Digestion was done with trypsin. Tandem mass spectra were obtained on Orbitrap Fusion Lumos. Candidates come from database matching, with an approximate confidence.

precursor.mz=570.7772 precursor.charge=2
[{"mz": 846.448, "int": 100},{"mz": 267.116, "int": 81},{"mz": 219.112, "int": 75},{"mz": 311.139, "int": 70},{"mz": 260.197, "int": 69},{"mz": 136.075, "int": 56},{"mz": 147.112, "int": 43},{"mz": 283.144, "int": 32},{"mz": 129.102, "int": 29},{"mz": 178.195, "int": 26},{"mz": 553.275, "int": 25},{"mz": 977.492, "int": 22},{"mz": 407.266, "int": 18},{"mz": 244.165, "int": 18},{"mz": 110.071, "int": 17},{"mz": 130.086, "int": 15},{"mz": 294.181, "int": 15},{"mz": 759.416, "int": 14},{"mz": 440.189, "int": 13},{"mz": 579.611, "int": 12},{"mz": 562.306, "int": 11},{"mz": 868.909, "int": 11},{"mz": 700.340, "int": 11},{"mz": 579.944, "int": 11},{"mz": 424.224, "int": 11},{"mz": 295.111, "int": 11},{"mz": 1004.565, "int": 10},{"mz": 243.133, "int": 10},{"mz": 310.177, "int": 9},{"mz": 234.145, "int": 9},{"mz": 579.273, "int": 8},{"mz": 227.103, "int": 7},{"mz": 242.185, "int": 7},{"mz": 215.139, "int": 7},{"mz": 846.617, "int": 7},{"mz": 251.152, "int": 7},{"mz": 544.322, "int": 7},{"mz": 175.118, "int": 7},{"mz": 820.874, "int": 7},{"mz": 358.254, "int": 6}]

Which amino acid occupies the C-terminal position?
Lysine, written K.

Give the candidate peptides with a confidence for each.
{"YMSSQHLFK": "high, 99%"}

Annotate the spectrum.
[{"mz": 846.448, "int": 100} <y7>,{"mz": 267.116, "int": 81} <a2>,{"mz": 219.112, "int": 75} <?>,{"mz": 311.139, "int": 70} <?>,{"mz": 260.197, "int": 69} <?>,{"mz": 136.075, "int": 56} <Y immonium>,{"mz": 147.112, "int": 43} <y1>,{"mz": 283.144, "int": 32} <?>,{"mz": 129.102, "int": 29} <y1-H2O>,{"mz": 178.195, "int": 26} <?>,{"mz": 553.275, "int": 25} <?>,{"mz": 977.492, "int": 22} <y8>,{"mz": 407.266, "int": 18} <y3>,{"mz": 244.165, "int": 18} <?>,{"mz": 110.071, "int": 17} <H immonium>,{"mz": 130.086, "int": 15} <y1-NH3>,{"mz": 294.181, "int": 15} <y2>,{"mz": 759.416, "int": 14} <y6>,{"mz": 440.189, "int": 13} <int. SSQH>,{"mz": 579.611, "int": 12} <?>,{"mz": 562.306, "int": 11} <?>,{"mz": 868.909, "int": 11} <?>,{"mz": 700.340, "int": 11} <?>,{"mz": 579.944, "int": 11} <?>,{"mz": 424.224, "int": 11} <?>,{"mz": 295.111, "int": 11} <b2>,{"mz": 1004.565, "int": 10} <?>,{"mz": 243.133, "int": 10} <?>,{"mz": 310.177, "int": 9} <?>,{"mz": 234.145, "int": 9} <?>,{"mz": 579.273, "int": 8} <?>,{"mz": 227.103, "int": 7} <?>,{"mz": 242.185, "int": 7} <?>,{"mz": 215.139, "int": 7} <?>,{"mz": 846.617, "int": 7} <?>,{"mz": 251.152, "int": 7} <int. HL>,{"mz": 544.322, "int": 7} <y4>,{"mz": 175.118, "int": 7} <?>,{"mz": 820.874, "int": 7} <?>,{"mz": 358.254, "int": 6} <?>]